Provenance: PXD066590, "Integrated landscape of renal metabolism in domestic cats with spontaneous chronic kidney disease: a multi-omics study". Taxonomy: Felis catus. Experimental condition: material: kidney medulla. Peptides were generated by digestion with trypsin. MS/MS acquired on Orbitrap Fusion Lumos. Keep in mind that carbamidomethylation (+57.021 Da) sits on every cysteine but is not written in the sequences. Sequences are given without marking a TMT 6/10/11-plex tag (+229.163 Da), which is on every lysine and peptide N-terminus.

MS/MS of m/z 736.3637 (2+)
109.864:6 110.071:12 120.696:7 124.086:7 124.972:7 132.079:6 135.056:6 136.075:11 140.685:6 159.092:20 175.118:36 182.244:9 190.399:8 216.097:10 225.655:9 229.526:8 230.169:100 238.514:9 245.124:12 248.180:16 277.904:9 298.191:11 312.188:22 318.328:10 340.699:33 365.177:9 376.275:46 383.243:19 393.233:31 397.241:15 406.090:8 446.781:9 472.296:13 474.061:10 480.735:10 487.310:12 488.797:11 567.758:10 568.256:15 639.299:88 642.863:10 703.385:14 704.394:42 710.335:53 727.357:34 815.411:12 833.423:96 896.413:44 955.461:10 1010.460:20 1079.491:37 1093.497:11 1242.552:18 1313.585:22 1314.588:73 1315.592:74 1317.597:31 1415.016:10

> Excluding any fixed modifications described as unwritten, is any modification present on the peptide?
No, nothing to report.

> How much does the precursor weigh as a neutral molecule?
Subtract 1.00728 from the m/z and multiply the result by 2: 1470.713 Da.

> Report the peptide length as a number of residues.
10 amino acid residues.

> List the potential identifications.
1. YMDAWNTVSR - almost certain

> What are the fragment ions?
imm Y 136.075 | imm W 159.092 | y1 175.118 | whole tag 230.169 | y2-NH3 245.124 | b1 393.233 | b3 639.299 | b4 710.335 | precursor-H2O^2+ 727.357 | y7-H2O 815.411 | y7 833.423 | b5 896.413 | b6 1010.460 | y9 1079.491 | b7-H2O 1093.497

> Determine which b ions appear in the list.
b1, b3, b4, b5 and b6.

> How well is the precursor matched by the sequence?
Against the calculated m/z of 736.3637, the error is 0.0 ppm.

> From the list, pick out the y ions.
y1, y7 and y9.

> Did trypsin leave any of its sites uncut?
Missed cleavages: none.